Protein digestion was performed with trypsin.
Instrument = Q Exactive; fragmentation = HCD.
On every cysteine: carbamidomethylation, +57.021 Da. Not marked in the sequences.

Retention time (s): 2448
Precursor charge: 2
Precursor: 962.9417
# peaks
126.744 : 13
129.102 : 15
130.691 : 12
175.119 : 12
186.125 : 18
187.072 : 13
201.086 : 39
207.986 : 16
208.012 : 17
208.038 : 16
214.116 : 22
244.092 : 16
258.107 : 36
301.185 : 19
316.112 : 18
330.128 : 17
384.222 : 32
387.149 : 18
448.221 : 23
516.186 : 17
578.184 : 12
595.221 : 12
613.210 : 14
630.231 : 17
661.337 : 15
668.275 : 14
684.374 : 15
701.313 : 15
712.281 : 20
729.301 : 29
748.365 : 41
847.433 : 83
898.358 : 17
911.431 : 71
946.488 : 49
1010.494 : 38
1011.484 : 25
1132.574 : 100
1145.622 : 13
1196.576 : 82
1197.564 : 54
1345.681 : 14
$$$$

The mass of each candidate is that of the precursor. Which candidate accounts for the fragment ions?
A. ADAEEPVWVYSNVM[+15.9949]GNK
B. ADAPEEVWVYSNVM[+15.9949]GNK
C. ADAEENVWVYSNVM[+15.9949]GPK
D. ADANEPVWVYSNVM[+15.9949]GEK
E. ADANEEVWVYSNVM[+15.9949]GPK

Pick C, ADAEENVWVYSNVM[+15.9949]GPK.

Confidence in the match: confident
Peaks accounted for: y3+ (301.19); y4+ (448.22); y6+ (661.34); y7+ (748.37); y8+ (911.43); y9+ (1010.49); y10+ (1196.58); b2+ (187.07); b3+ (258.11); b4+ (387.15); b5+ (516.19); b6+ (630.23); b7+ (729.30); y1-H2O+ (129.10); y4-CH4SO+ (384.22); y8-CH4SO+ (847.43); y10-CH4SO+ (1132.57); y12-CH4SO+ (1345.68); b6-NH3+ (613.21); b7-NH3+ (712.28); b8-NH3+ (898.36); a7+ (701.31); internal NV-CO (186.13); internal AE (201.09); internal NV (214.12); internal EN (244.09); internal DAE (316.11); internal AEE (330.13)